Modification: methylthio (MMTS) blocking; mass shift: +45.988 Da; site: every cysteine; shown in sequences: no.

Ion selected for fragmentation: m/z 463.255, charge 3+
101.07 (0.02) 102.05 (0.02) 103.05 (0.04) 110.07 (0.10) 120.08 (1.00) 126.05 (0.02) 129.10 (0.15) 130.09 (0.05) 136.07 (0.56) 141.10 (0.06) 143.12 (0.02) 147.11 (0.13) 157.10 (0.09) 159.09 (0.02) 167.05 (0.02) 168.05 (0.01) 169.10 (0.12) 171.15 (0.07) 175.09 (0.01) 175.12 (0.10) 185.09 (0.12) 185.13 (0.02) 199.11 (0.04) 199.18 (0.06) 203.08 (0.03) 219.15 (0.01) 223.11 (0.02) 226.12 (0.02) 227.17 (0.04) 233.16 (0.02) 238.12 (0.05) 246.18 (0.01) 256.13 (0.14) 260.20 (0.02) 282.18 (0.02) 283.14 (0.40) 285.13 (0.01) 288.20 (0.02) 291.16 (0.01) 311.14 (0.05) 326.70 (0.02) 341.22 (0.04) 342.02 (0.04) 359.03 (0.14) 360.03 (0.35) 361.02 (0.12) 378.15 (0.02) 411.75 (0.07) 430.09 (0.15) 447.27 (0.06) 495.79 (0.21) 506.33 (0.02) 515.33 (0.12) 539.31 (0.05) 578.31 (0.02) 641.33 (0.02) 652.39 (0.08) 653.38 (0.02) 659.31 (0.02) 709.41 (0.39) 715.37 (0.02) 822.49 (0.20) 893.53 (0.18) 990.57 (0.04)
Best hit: FYSPALGHNLLR
Reliability: 0.99
Modifications: none; Backbone bonds with an ion: 9 of 11; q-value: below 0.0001; Protein match: Monoacylglycerol lipase (MGL2, Q03649); Protein positions: 279-290; Precursor neutral mass: 1386.743 Da
Fragment annotation:
101.07 (0.02)(n/a) 102.05 (0.02)(n/a) 103.05 (0.04)(n/a) 110.07 (0.10)(immonium H) 120.08 (1.00)(immonium F) 126.05 (0.02)(n/a) 129.10 (0.15)(n/a) 130.09 (0.05)(n/a) 136.07 (0.56)(immonium Y) 141.10 (0.06)(internal PA-CO) 143.12 (0.02)(n/a) 147.11 (0.13)(n/a) 157.10 (0.09)(internal SP-CO) 159.09 (0.02)(n/a) 167.05 (0.02)(n/a) 168.05 (0.01)(n/a) 169.10 (0.12)(internal PA) 171.15 (0.07)(n/a) 175.09 (0.01)(n/a) 175.12 (0.10)(y1) 185.09 (0.12)(internal SP) 185.13 (0.02)(internal AL) 199.11 (0.04)(n/a) 199.18 (0.06)(internal LL-CO) 203.08 (0.03)(n/a) 219.15 (0.01)(n/a) 223.11 (0.02)(n/a) 226.12 (0.02)(n/a) 227.17 (0.04)(internal LL) 233.16 (0.02)(n/a) 238.12 (0.05)(internal SPA-H2O) 246.18 (0.01)(n/a) 256.13 (0.14)(internal SPA) 260.20 (0.02)(n/a) 282.18 (0.02)(internal PAL) 283.14 (0.40)(a2) 285.13 (0.01)(n/a) 288.20 (0.02)(y2) 291.16 (0.01)(n/a) 311.14 (0.05)(b2) 326.70 (0.02)(y5 2+) 341.22 (0.04)(internal NLL) 342.02 (0.04)(n/a) 359.03 (0.14)(n/a) 360.03 (0.35)(n/a) 361.02 (0.12)(n/a) 378.15 (0.02)(n/a) 411.75 (0.07)(y7 2+) 430.09 (0.15)(n/a) 447.27 (0.06)(y8 2+) 495.79 (0.21)(y9 2+) 506.33 (0.02)(n/a) 515.33 (0.12)(y4) 539.31 (0.05)(y10 2+) 578.31 (0.02)(n/a) 641.33 (0.02)(n/a) 652.39 (0.08)(y5) 653.38 (0.02)(n/a) 659.31 (0.02)(n/a) 709.41 (0.39)(y6) 715.37 (0.02)(n/a) 822.49 (0.20)(y7) 893.53 (0.18)(y8) 990.57 (0.04)(n/a)

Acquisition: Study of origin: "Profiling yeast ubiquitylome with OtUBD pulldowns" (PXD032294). Sample: Saccharomyces cerevisiae. Digestion enzyme: trypsin. The instrument used was Q Exactive.